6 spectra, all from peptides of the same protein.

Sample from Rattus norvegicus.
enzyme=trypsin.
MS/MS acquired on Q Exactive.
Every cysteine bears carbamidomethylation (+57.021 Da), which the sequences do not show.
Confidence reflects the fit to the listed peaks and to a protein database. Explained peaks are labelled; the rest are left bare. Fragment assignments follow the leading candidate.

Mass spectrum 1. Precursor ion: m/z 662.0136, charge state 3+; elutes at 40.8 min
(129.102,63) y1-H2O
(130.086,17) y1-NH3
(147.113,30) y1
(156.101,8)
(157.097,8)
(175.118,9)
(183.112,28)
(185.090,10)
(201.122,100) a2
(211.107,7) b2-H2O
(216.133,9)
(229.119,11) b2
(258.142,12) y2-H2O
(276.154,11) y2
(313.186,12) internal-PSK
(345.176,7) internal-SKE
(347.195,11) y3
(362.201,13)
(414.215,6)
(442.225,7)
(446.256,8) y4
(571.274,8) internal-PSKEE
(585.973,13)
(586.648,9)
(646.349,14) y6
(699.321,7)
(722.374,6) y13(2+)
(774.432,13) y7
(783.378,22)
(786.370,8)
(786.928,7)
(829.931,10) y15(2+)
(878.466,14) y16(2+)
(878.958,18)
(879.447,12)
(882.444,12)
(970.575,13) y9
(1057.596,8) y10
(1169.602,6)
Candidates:
* EVPSKEEQSPVKAEVAEK [99%]

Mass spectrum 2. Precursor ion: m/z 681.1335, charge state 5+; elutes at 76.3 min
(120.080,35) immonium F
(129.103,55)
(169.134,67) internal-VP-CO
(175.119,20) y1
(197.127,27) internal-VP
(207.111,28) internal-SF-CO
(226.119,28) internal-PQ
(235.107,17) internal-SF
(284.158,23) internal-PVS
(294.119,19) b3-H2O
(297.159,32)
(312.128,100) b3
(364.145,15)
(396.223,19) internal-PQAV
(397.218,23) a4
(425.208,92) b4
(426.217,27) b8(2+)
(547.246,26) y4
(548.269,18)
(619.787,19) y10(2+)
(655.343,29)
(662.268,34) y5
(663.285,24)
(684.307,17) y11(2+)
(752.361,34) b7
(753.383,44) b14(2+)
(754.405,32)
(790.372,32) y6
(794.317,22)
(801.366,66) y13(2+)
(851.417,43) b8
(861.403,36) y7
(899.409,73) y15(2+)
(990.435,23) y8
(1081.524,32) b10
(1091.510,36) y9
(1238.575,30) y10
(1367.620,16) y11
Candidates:
* SSHLPTEVTEKPQAVPVSFEFTEAKDENER [99%]

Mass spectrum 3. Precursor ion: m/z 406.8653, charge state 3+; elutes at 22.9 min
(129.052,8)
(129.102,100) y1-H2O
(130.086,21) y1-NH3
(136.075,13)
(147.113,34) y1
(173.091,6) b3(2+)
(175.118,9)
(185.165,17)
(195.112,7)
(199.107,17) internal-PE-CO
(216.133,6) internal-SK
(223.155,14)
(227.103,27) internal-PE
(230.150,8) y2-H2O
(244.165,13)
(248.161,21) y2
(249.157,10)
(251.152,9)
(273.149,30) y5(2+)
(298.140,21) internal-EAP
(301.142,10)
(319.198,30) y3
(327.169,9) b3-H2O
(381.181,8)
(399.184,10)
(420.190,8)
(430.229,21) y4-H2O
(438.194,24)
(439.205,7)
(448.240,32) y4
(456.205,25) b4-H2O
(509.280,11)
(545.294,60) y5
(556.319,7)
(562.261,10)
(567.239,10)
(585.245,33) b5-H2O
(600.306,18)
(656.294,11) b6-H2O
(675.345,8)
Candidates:
* ESKEEAPEATK [99%]

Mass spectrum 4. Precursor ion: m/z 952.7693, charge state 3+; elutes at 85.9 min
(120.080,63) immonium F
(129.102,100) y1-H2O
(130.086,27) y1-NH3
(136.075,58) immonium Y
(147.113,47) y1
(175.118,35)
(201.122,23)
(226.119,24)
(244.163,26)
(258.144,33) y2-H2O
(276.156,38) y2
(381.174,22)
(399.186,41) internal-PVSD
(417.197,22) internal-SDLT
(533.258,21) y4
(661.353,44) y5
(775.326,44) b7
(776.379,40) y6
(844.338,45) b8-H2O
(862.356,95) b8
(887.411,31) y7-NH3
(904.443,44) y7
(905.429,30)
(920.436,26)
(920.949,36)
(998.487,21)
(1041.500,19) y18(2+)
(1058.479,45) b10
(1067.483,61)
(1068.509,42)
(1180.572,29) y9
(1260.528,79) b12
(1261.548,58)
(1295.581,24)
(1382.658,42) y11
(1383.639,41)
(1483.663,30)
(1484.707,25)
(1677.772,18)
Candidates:
* (-17.03)-QGFSDKESPVSDLTSDLYQDKQEEK [99%]

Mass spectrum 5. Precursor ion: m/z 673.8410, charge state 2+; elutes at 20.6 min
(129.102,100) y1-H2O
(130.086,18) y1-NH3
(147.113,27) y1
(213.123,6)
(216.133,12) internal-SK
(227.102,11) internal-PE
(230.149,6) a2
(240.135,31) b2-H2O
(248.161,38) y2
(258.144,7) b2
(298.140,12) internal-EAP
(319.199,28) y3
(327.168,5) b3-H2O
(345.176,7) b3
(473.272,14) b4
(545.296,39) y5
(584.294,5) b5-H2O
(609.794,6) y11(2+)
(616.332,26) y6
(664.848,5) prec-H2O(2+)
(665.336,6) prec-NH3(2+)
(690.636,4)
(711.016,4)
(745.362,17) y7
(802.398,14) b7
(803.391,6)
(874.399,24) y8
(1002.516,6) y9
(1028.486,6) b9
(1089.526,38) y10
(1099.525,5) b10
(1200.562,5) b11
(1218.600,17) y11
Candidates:
* KESKEEAPEATK [99%]

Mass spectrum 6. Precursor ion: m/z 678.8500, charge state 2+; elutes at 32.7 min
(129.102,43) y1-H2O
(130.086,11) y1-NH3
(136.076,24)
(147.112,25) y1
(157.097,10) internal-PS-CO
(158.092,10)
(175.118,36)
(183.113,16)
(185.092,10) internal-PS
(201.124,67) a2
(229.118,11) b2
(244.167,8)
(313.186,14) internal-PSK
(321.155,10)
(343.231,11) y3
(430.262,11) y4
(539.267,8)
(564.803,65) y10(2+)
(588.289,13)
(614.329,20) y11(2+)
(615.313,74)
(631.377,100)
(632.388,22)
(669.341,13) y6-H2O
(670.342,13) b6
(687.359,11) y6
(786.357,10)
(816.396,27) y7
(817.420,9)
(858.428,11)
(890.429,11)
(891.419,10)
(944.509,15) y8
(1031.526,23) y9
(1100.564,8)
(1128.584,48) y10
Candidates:
* EVPSKEEQSPVK [99%]

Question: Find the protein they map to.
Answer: Microtubule-associated protein 1B (Map1b, P15205).